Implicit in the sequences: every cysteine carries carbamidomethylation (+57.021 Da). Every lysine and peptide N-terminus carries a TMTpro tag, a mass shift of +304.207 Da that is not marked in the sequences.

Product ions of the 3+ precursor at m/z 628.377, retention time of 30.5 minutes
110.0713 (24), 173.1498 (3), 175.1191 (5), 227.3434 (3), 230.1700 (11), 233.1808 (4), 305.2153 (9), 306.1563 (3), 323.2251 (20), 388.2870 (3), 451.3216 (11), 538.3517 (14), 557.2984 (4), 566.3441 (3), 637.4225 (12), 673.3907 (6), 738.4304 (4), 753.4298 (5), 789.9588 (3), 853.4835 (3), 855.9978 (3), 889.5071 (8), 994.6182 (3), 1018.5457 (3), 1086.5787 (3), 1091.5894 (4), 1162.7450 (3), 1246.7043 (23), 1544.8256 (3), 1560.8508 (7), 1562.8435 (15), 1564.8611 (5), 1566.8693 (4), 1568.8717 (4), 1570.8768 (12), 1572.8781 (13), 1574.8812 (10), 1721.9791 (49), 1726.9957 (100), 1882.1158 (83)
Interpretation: GKAEHDVSK, 0.99
Molecular formula: C64[13C]21H142N16[15N]6O24; Theoretical neutral mass: 1882.1094 Da; Intensity explained: 23%; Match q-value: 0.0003; Protein match: Transforming, acidic coiled-coil containing protein 1 (Tacc1, A0ABK0LGK2); Location: 159-167
Peak assignments: imm. H 110.0713; cleaved tag 305.2153; y1 451.3216; y2 538.3517; b5^2 566.3441; y3 637.4225; b7^2 673.3907; y5 889.5071; b4 994.6182; y6 1018.5457; b6 1246.7043

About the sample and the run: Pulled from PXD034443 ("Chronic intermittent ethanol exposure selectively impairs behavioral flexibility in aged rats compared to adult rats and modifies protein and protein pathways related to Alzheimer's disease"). Sample species: Rattus norvegicus. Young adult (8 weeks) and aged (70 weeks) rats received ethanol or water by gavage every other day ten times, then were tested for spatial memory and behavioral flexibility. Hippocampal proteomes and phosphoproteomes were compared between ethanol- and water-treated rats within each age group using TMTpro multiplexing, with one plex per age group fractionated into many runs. The sample: material: hippocampus; time: young adult (8 weeks old at start); tmt mix: ethanol gavage and water gavage rats; fraction: 5. Digestion was done with trypsin. Note that the instrument was Q Exactive HF.